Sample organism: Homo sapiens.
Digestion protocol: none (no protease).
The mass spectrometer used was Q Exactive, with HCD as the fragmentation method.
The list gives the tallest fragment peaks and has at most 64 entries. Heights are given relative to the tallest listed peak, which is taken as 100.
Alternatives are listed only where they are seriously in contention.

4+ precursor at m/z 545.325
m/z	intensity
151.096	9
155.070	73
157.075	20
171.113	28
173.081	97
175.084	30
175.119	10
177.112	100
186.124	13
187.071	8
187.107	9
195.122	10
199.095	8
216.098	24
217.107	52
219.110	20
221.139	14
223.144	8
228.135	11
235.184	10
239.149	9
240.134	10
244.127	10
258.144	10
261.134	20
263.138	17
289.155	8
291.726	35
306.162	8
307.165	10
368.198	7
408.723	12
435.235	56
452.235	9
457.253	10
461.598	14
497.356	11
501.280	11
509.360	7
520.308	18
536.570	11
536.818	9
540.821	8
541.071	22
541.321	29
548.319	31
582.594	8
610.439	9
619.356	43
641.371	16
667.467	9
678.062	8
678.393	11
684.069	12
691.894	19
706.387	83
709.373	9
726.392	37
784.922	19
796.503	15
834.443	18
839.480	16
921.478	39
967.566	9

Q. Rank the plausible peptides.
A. KRVLLGETGKEKLPRYYK
ID confidence: near certain, 99%

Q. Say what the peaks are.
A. y(11)³⁺ at 461.598, b(4) at 497.356, precursor-H2O⁴⁺ at 540.821, precursor-NH3⁴⁺ at 541.071, precursor-NH3⁴⁺ iso1 at 541.321, b(5) at 610.439, y(10)²⁺ at 641.371, b(6) at 667.467, b(17)³⁺ at 678.062, b(17)³⁺ iso1 at 678.393, y(17)³⁺ at 684.069, y(11)²⁺ at 691.894, y(5)-NH3 at 709.373, y(5) at 726.392, y(13)²⁺ at 784.922, b(7) at 796.503, y(6) at 839.480, y(7) at 967.566

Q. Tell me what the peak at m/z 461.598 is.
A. m/z 461.598 = y(11)³⁺; the last 11 residues (TGKEKLPRYYK), charge 3+.

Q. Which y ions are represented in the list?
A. y5, y6, y7, y10, y11, y13 and y17.